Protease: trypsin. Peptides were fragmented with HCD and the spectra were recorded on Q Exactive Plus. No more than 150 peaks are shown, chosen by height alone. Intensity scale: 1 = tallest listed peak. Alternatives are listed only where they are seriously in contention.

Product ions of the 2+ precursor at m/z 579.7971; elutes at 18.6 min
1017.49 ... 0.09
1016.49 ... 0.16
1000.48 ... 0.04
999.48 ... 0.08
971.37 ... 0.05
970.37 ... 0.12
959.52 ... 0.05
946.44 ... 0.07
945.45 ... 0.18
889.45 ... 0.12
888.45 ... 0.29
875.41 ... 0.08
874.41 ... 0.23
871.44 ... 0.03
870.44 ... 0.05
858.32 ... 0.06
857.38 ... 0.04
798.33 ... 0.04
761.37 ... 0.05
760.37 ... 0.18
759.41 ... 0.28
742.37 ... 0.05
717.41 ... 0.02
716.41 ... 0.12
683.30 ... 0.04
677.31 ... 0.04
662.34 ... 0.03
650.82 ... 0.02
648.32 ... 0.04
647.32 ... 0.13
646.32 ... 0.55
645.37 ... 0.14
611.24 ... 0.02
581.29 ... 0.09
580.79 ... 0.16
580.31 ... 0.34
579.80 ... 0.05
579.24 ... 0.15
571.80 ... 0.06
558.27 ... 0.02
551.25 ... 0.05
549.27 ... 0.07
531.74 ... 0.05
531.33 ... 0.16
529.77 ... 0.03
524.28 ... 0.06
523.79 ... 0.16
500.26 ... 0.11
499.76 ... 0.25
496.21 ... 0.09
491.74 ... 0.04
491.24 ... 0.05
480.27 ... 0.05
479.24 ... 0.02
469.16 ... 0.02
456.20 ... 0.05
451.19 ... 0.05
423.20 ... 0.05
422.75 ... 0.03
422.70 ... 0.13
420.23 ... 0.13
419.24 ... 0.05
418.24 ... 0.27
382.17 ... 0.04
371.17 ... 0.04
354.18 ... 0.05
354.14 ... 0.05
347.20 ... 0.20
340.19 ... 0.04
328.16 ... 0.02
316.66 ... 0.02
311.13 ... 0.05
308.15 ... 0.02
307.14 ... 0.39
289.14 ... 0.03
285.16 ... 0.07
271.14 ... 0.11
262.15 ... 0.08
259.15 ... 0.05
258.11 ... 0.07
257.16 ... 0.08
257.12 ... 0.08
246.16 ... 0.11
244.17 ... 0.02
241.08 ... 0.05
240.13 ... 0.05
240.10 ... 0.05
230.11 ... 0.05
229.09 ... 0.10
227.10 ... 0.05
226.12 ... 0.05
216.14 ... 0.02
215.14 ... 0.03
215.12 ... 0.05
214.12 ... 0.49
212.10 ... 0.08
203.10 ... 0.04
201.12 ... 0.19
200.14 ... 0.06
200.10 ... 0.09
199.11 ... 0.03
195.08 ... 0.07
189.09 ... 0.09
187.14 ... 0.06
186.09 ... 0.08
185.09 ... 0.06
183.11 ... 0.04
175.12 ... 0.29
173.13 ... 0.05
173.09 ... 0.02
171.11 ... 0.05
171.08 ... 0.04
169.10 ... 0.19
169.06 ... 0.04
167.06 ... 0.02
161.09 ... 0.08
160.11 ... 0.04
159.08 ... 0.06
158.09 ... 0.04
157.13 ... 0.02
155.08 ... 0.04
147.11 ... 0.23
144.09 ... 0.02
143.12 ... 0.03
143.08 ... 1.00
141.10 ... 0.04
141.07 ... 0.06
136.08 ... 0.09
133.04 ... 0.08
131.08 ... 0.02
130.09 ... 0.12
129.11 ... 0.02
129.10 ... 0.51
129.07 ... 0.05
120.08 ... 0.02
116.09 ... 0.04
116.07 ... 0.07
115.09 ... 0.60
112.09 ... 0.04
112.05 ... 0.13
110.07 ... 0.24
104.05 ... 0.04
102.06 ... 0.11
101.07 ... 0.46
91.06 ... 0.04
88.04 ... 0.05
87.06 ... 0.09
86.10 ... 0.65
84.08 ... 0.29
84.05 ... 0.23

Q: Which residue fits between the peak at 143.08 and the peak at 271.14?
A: The distance between the peaks is 128.06, which fits the residue mass of glutamine (Q), 128.06.

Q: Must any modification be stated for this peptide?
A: Modifications to report: none.

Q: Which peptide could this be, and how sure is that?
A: AAQENNLATAR
Posterior probability: 99%

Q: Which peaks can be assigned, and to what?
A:
mz,ion
84.05,imm. E-H2O
86.10,imm. L/I
87.06,imm. N
101.07,imm. Q
102.06,imm. E
112.09,imm. R-NH3
115.09,a2
116.09,a2 M+1
129.11,imm. R
143.08,b2
144.09,b2 M+1
158.09,y1-NH3
175.12,y1
246.16,y2
257.16,y5-H2O^2+
271.14,b3
347.20,y3
382.17,b4-H2O
418.24,y4
419.24,y4 M+1
496.21,b5-H2O
499.76,y9-H2O^2+
531.33,y5
611.24,b6-NH3
645.37,y6
759.41,y7
870.44,y8-H2O
871.44,y8-H2O M+1
888.45,y8
889.45,y8 M+1
999.48,y9-NH3
1000.48,y9-NH3 M+1

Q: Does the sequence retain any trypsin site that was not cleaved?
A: None were missed.

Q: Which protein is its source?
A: Ankyrin repeat protein 1 (GL50803_008949, A8BB46, Giardia intestinalis), residues 525 to 535.

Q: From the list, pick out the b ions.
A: b2 and b3.